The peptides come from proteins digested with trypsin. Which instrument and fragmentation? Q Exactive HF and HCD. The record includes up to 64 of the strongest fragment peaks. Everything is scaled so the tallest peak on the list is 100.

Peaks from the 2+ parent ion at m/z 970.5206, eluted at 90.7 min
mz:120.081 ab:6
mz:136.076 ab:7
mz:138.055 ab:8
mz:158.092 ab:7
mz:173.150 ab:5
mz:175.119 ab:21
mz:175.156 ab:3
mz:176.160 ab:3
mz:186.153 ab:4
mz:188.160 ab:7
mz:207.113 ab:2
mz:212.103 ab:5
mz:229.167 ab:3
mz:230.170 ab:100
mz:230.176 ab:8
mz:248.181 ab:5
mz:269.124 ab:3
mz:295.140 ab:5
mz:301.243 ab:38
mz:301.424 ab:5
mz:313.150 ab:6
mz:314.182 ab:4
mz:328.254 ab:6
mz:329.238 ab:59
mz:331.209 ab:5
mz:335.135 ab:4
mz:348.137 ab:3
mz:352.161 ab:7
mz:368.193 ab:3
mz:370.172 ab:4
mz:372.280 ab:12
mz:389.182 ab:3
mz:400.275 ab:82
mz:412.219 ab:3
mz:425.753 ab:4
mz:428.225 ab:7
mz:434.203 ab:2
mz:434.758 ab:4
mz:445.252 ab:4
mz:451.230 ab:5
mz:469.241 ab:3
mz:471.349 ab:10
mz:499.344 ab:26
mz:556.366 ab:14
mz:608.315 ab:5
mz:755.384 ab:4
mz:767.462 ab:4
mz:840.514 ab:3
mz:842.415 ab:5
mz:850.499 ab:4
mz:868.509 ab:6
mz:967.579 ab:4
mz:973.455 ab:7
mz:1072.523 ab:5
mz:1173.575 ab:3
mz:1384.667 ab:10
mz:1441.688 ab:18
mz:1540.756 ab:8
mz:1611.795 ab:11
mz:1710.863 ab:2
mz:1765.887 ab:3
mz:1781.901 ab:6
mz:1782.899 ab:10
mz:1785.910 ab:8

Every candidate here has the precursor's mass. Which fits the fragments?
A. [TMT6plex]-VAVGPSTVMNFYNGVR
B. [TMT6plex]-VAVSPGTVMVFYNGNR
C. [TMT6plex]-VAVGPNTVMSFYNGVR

C
The b and y ions that match come to 14 for A, 8 for B and 20 for C.

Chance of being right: 0.99
Assignments: {"230.170": "cleaved tag", "400.275": "b2", "329.238": "b1", "301.243": "a1", "499.344": "b3", "175.119": "y1", "1441.688": "y13", "556.366": "b4", "372.280": "a2", "1611.795": "y15", "1384.667": "y12", "471.349": "a3", "1540.756": "y14", "428.225": "y4-NH3", "973.455": "y8", "158.092": "y1-NH3", "136.076": "imm Y", "120.081": "imm F", "868.509": "b7", "313.150": "internal PNT", "212.103": "internal PN", "331.209": "y3", "1072.523": "y9", "295.140": "internal PNT-H2O", "842.415": "y7", "608.315": "y5", "370.172": "internal GPNT", "967.579": "b8", "767.462": "b6", "755.384": "y6", "335.135": "internal YNG", "445.252": "y4", "314.182": "y3-NH3", "850.499": "b7-H2O", "1173.575": "y10", "269.124": "internal GPN", "840.514": "a7", "412.219": "internal PNTV", "368.193": "internal VGPN", "434.203": "internal YNGV"}